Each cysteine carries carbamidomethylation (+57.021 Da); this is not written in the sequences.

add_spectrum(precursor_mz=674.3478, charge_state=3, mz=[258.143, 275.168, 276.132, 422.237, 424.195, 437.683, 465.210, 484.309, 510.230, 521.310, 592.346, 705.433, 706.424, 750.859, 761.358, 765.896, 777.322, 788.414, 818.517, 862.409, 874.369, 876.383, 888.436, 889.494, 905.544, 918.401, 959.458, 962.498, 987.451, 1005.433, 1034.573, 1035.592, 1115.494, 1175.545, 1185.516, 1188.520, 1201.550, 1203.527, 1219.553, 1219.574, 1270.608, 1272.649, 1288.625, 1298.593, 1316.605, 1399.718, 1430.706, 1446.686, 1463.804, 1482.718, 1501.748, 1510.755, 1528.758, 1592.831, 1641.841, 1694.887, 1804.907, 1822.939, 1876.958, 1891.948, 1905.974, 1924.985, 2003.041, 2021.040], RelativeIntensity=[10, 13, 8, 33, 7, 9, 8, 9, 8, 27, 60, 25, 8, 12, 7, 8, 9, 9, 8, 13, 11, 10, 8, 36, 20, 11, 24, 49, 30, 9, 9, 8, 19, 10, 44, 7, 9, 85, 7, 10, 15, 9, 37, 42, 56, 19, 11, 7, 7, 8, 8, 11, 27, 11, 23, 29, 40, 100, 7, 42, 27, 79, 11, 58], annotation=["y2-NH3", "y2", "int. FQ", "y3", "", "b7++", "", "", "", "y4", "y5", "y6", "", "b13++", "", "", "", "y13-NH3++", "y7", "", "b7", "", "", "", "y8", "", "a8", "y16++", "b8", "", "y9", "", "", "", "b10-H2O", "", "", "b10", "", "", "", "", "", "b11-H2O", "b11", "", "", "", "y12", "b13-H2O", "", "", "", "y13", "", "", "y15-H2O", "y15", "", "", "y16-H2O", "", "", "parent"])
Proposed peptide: PTETERCIESLIAVFQK
ID confidence: confident
Theoretical neutral mass: 2020.0299 Da | Error: -4.1 ppm | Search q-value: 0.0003 | Source protein: Protein S100-A11 (S100a11, P50543) | Position in protein: 2-18 | Taxon: Mus musculus | Measured neutral mass: 2020.022 Da | Order not shown by the fragments: E3-T4, R6-C7, Q16-K17

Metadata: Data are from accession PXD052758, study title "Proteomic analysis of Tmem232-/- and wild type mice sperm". Taxon: Mus musculus. Conditions of this sample: material: sperm from caudal epididymis; time: 8 weeks old; multiplexed genotypes: Tmem232 knockout and wild type. The protease used was trypsin. The instrument in this experiment was timsTOF Pro. Fragments with a clear isotope pattern were recalculated as singly charged ions.